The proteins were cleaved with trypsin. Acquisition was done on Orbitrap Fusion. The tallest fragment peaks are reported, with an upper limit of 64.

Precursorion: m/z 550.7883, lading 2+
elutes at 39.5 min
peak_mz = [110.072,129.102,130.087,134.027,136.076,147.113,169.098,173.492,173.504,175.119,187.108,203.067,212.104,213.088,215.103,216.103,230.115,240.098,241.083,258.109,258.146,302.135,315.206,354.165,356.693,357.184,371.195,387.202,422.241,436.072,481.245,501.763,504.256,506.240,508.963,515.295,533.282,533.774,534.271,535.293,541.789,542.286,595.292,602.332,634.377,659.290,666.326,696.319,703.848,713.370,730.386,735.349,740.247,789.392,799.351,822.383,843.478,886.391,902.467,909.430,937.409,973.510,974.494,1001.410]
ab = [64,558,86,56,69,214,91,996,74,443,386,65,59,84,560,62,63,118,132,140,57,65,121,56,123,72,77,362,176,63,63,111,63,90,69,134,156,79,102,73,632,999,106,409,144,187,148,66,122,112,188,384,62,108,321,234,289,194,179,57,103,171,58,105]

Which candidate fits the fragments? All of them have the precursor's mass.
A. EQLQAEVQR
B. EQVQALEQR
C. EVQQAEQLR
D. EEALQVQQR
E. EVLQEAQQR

The answer is A.

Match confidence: 0.90
Matched peaks:
175.119 y1 +R
602.332 y5
730.386 y6 +Q
843.478 y7 +L
422.241 y7^2
258.109 b2 +EQ
371.195 b3 +L
713.370 y6-NH3
356.693 y6-H2O^2
357.184 y6-NH3^2
240.098 b2-H2O
241.083 b2-NH3
354.165 b3-NH3
481.245 b4-H2O
909.430 b8-NH3
230.115 a2
541.789 prec-H2O^2
542.286 prec-NH3^2